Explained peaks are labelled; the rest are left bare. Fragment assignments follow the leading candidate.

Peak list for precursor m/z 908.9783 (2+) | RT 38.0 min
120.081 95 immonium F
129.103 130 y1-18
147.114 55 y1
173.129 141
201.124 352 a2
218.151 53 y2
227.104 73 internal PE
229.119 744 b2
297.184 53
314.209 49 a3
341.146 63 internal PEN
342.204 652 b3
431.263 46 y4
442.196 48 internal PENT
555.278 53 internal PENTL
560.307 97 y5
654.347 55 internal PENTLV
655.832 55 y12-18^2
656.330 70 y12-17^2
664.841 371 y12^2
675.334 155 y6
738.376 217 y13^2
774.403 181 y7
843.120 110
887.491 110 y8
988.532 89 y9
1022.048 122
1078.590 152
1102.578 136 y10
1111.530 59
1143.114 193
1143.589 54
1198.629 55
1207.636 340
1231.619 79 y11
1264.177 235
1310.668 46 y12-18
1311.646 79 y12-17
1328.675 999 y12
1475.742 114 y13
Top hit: DLLFPENTLVDENVAK
Confidence: 99%
PTMs: none
Formula: C81H129N19O28
Backbone bonds with an ion: 13 of 15
Protein's organism: Nitratidesulfovibrio vulgaris
Order not shown by the fragments: D1-L2, N13-V14

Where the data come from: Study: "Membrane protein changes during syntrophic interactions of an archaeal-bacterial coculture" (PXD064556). The study covers Nitratidesulfovibrio vulgaris str. Hildenborough and Methanococcus maripaludis S2. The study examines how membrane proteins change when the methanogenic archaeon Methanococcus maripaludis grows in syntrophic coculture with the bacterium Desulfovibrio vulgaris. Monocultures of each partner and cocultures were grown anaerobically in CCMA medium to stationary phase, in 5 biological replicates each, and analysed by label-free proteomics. Recorded for this sample: material: whole cells; medium: CCMA medium, anaerobic, 37 °C; time: stationary phase. The protease here was trypsin. The instrument in this experiment was Orbitrap Exploris 480; ions were fragmented by HCD.